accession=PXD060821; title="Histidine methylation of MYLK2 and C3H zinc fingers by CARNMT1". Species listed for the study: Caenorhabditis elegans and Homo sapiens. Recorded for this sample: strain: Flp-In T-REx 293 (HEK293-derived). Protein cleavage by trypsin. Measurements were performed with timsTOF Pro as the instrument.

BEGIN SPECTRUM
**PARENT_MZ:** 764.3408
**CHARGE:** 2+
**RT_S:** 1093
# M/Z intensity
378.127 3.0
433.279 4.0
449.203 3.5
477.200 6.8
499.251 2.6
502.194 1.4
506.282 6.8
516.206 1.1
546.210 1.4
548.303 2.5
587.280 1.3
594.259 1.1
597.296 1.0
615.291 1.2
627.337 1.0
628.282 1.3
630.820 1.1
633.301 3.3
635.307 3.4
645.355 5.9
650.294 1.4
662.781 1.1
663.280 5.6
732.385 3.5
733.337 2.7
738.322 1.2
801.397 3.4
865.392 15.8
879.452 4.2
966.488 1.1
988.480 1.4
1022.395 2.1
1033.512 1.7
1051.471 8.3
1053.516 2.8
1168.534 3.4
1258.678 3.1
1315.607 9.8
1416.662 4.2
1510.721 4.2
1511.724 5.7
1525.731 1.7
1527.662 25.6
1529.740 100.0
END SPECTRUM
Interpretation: FDDVWPM[+15.9949]DPHPR 0.90
PTMs: oxidation on M7
Molecular formula: C69H94N18O20S
Calculated monoisotopic mass: 1526.6612 Da
Precursor mass error: +3.8 ppm
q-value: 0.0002
Annotated peaks:
  506.282 y4
  865.392 y7
  1051.471 y8
  633.301 y10 2+
  378.127 b3
  477.200 b4
  663.280 b5
  1022.395 b8
  801.397 y7-CH4SO
  449.203 a4
  1527.662 prec